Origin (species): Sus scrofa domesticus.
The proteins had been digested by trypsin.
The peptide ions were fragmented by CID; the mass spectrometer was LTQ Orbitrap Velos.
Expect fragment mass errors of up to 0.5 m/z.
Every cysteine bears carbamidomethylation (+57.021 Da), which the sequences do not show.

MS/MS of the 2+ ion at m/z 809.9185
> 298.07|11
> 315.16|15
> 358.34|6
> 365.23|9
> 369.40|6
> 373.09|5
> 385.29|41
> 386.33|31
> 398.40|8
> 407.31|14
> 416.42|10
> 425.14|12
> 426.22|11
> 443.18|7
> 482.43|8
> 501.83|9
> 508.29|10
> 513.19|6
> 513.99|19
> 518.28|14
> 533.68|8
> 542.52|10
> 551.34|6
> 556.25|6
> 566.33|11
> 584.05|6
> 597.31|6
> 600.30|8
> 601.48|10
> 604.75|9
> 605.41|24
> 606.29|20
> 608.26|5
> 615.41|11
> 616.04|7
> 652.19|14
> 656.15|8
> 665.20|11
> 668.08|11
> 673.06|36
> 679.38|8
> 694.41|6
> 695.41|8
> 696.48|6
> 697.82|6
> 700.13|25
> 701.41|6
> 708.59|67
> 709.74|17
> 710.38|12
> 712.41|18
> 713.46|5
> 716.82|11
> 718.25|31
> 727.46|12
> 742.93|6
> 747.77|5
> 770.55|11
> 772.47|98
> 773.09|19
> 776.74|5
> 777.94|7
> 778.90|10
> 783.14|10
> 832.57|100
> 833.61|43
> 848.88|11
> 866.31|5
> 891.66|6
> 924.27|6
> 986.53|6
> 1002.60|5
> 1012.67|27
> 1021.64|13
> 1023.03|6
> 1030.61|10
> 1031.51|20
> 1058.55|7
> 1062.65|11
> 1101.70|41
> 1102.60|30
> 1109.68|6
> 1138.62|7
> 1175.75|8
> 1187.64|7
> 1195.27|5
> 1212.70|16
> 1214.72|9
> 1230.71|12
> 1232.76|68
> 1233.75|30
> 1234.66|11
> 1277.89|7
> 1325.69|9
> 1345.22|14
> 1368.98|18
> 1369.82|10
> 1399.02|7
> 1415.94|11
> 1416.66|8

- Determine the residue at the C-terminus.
  The residue is glycine (G).

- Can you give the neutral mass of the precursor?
  In daltons, 1617.822, from (m/z − 1.00728) × 2.

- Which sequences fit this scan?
  HLRPTLNPTAQDAQG (99%)

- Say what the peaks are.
  b3 407.31; y5 518.28; b5 605.41; b11++ 615.41; b12++ 673.06; b6-NH3 701.41; b13++ 708.59; b14++ 772.47; b7 832.57; b7 isotope 833.61; b9-H2O 1012.67; b9 1030.61; b10 1101.70; b10 isotope 1102.60; y12 1212.70; b13 1415.94

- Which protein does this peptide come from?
  Uncharacterized protein (A0A4X1TU32), residues 135 to 149.

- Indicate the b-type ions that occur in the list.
  b3, b5, b7, b9, b10, b11, b12, b13 and b14.

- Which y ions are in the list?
  y5 and y12.